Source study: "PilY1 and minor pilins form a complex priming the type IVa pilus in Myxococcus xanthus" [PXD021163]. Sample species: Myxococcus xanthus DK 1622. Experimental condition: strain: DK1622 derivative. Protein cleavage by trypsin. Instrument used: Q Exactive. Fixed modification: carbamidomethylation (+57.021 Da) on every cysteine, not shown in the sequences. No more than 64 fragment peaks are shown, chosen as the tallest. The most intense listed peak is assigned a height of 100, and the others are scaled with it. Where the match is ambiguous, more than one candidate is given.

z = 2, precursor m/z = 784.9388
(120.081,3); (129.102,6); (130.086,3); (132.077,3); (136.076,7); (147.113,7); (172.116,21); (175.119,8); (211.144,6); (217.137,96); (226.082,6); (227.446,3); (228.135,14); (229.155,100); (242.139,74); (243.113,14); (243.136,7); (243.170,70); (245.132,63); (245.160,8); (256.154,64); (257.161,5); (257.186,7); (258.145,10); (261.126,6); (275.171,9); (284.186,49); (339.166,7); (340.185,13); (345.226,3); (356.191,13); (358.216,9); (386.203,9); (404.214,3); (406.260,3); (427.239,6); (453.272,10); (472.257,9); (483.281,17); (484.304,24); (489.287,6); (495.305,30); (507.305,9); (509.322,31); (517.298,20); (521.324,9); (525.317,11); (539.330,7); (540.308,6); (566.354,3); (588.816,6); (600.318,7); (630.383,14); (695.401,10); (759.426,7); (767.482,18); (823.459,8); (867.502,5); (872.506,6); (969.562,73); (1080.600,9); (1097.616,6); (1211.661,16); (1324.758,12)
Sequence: MILNQPLEILEQK
Reliability: very strong, 99%
PTMs: none; Elemental formula: C70H121N17O21S; Theoretical neutral mass: 1567.8644 Da; Backbone bonds with an ion: 11 of 12; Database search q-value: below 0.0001; Protein's organism: Myxococcus xanthus; Observed mass: 1567.863 Da
Fragment matches: 217.137 a2, 969.562 y8, 245.132 b2, 517.298 y4, 1211.661 y10, 630.383 y5, 356.191 LNQ internal, 340.185 PLE internal, 1324.758 y11, 258.145 y2-NH3, 695.401 PLEILE internal, 453.272 PLEI internal, 1080.600 y9-NH3, 275.171 y2, 358.216 b3, 472.257 b4, 386.203 y3-H2O, 147.113 y1, 759.426 y6, 600.318 b5, 129.102 y1-H2O, 540.308 y9-H2O^2, 872.506 y7, 1097.616 y9, 257.161 y2-H2O, 404.214 y3, 566.354 PLEIL internal, 130.086 y1-NH3